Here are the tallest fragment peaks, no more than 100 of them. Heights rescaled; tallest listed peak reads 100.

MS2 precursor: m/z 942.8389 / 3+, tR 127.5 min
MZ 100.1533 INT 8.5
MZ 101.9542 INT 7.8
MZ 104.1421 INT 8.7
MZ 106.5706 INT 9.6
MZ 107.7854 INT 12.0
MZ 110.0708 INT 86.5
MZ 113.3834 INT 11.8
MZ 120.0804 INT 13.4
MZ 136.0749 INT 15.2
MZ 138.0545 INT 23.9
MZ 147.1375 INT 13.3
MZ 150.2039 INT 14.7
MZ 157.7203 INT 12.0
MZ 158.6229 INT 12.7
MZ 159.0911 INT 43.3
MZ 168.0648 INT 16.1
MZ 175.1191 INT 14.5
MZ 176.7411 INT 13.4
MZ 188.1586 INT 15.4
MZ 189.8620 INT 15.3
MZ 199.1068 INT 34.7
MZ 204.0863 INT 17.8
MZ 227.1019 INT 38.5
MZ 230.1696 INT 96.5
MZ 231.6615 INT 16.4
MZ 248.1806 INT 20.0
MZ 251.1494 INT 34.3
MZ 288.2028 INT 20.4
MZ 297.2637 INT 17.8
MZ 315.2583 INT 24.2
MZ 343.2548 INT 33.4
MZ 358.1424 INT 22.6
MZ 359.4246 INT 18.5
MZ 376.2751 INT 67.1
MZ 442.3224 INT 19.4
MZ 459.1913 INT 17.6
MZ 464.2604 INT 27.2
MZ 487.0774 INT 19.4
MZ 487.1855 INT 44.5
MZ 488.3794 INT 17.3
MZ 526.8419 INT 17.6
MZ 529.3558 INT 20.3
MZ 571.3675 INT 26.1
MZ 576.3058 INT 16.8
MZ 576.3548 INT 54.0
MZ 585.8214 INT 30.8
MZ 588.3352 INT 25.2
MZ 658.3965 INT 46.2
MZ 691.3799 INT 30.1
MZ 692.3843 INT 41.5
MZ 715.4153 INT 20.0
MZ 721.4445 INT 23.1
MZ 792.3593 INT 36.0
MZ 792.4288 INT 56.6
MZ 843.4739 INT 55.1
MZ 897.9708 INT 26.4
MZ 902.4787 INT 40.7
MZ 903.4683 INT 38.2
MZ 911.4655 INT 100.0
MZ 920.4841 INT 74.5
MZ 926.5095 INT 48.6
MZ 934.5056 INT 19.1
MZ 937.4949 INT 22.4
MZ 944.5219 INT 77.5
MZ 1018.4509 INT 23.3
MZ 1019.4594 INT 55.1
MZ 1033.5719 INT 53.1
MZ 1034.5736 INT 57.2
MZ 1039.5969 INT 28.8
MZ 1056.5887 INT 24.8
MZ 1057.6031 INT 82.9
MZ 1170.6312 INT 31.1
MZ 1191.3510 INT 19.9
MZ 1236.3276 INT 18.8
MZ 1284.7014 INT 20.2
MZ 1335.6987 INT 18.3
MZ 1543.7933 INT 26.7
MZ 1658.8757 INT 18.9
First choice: [TMT6plex]-LVSEGQTLPEMEIHLQTDAEK[TMT6plex]
Match probability: 99%
Modified residues: a TMT 6/10/11-plex tag on the N-terminus and a TMT 6/10/11-plex tag on K21; Elemental formula: C117[13C]8H206N28[15N]2O41S; Theoretical neutral mass: 2825.4887 Da; Explained intensity: 57%; Bonds covered: 16 of 20; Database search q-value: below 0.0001; Protein match: Histidine kinase/HSP90-like ATPase domain-containing protein (TRAP1, A0ABI7WSF0); Taxon: Felis catus; Order taken from the database: P9-E12, A19-E20
Fragment ions:
230.1696,cleaved tag
110.0708,Imm-H
1057.6031,b8+
944.5219,b7+
920.4841,y6+
376.2751,y1+
1034.5736,y7+ M+1
792.4288,y5+
843.4739,b6+
576.3548,y3+
1033.5719,y7+
926.5095,b7-H2O+
658.3965,b4+
487.1855,internal-PEME
902.4787,y6-H2O+
227.1019,internal-PE
903.4683,y6-NH3+
199.1068,internal-PE-CO
251.1494,internal-IH
343.2548,b1+
1170.6312,y8+
585.8214,y8++
691.3799,y4+
1039.5969,b8-H2O+
1543.7933,b12+
315.2583,a1+
358.1424,internal-PEM
529.3558,b3+
715.4153,b5+
442.3224,b2+

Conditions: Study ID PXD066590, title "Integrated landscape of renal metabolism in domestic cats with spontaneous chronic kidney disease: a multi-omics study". The biological material was derived from Felis catus. For digestion, trypsin was used. The instrument in this experiment was Orbitrap Fusion Lumos.